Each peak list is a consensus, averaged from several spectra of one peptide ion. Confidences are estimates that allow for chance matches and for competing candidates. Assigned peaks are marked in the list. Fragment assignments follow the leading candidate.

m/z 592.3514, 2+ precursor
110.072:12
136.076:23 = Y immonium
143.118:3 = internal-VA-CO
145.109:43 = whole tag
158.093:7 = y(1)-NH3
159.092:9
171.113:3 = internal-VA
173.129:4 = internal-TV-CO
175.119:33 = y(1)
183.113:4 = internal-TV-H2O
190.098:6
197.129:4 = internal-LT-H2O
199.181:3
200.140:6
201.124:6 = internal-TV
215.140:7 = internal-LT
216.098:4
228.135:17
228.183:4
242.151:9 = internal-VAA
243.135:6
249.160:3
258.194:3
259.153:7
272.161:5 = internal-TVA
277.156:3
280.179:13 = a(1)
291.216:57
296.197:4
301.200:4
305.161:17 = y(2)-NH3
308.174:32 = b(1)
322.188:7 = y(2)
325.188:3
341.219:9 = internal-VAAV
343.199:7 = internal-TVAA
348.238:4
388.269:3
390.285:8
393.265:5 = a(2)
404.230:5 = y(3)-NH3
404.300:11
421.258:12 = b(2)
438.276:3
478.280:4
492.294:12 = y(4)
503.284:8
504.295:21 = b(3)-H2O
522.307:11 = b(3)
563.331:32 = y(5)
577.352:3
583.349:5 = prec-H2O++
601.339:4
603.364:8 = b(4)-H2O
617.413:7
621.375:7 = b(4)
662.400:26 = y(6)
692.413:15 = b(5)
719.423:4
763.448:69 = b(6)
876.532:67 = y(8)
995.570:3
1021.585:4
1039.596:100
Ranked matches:
#1 (itraq4)-YLTVAAVFR: secure
Modified residues: an iTRAQ 4-plex tag on the N-terminus; Chemical formula: C54[13C]3H90N13[15N]O13; Intensity explained: 63%; Order not fixed by the main ion series: none

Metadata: The sample derives from Plasmodium falciparum. Fragmentation was carried out by HCD.